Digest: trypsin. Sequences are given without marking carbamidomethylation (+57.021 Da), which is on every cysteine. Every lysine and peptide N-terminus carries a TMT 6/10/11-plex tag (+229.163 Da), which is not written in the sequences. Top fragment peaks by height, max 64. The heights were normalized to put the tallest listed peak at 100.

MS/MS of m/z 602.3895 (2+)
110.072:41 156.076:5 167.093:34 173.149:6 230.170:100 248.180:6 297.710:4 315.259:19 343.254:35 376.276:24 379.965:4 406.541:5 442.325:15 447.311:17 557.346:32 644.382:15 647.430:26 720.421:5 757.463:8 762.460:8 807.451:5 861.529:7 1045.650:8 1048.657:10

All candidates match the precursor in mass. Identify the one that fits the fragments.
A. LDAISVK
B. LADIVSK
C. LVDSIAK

LVDSIAK, option C. Matches (b and y ions) = 3 for A, 3 for B and 10 for C.

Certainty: 99%
Peaks accounted for: 376.276 = y1, 447.311 = y2, 647.430 = y4, 762.460 = y5, 861.529 = y6, 343.254 = b1, 442.325 = b2, 557.346 = b3, 644.382 = b4, 757.463 = b5, 315.259 = a1, 230.170 = cleaved tag